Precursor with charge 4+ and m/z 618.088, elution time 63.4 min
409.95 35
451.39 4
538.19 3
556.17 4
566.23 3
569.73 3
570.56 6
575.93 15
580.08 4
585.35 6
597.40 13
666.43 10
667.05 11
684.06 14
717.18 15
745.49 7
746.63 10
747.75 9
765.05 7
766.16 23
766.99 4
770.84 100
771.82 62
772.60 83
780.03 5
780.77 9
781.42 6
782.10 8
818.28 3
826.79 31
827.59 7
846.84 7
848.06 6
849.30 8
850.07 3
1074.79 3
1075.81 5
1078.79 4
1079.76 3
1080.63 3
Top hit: [+304.2071]-IREDC[+57.0215]C[+57.0215]PGK[+304.2071]PLNVFR
Estimated probability: 0.99
Modified residues: a TMTpro tag on the N-terminus, carbamidomethylation on C5, carbamidomethylation on C6 and a TMTpro tag on K9; Backbone bonds with an ion: 7 of 14; Source protein: Leucine--tRNA ligase, cytoplasmic (LARS1, Q9P2J5); Species: Homo sapiens
Peaks accounted for: 409.95 = b_4^2; 575.93 = b_9^3; 666.43 = y_9^2; 684.06 = b_12^3; 745.49 = y_6; 746.63 = y_10^2; 766.16 = b_14^3; 826.79 = y_11^2; 1074.79 = b_13^2

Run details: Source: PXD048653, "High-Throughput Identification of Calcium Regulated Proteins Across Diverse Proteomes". organism=Homo sapiens. Proteome integral solubility alteration (PISA) thermal stability assays were used to find proteins whose thermostability changes with calcium, across human cell lysate, yeast lysate and mouse mitochondria. In these runs, HEK293T lysates treated with EGTA, calcium, magnesium or calcium plus magnesium were heated over a 42-62 °C gradient, and the soluble fractions were TMTpro-multiplexed and fractionated. Experimental condition: strain: HEK293T; material: cell lysate, soluble fraction after heating; treatment: thermal gradient 42-62 °C (PISA); fraction: 2. Protease for the digest: trypsin. Precursors were fragmented using CID; instrument: Orbitrap Eclipse. MS2 resolution: low (0.5 m/z tolerance).